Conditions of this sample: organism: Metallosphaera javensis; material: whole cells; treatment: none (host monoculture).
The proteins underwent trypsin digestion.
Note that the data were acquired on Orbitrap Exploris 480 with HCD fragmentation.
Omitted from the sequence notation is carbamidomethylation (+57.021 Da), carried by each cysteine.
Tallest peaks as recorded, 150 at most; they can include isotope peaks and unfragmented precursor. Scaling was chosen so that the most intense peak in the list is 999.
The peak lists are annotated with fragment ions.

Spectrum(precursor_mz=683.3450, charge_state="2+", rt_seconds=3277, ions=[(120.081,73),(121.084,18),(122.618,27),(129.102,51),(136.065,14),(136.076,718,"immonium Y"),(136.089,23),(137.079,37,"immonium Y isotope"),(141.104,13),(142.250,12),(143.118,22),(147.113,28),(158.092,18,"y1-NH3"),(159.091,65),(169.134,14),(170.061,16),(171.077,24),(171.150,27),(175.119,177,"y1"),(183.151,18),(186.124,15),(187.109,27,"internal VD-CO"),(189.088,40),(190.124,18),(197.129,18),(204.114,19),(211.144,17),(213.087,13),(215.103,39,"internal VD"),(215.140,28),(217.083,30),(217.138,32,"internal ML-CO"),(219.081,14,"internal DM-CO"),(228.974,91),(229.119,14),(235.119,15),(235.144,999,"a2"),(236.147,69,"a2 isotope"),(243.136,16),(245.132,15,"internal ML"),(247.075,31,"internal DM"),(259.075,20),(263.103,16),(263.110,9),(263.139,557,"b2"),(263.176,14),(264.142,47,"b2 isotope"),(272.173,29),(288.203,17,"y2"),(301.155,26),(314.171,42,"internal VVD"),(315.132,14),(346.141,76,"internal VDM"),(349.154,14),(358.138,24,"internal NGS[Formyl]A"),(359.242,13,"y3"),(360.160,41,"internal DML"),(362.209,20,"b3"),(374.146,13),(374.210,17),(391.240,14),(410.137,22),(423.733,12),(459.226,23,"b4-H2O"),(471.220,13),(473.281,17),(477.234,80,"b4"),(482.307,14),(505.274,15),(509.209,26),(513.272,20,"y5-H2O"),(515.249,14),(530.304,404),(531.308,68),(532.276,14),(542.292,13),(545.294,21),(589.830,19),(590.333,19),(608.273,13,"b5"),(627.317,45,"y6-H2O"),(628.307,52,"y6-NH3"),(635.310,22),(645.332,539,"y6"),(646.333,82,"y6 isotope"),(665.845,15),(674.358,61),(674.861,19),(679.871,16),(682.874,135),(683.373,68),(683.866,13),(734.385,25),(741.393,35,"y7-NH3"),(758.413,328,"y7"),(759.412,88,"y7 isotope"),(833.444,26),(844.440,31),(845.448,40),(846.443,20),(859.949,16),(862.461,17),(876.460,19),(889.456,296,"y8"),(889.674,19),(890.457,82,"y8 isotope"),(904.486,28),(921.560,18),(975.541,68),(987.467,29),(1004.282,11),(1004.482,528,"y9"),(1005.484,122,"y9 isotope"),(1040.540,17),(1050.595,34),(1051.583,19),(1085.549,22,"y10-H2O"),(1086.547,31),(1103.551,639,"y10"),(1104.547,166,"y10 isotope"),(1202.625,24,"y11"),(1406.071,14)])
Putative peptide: YVVDMLNGS[Formyl]AIR, probability 85% / something else, probability 15%
PTMs: formylation on S9 | Chemical formula: C59H96N16O19S | Calculated monoisotopic mass: 1364.6758 Da | Precursor mass error: -0.3 ppm | Explained intensity: 71% | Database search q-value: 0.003 | Measured neutral mass: 1364.675 Da | Order taken from the database: N7-S9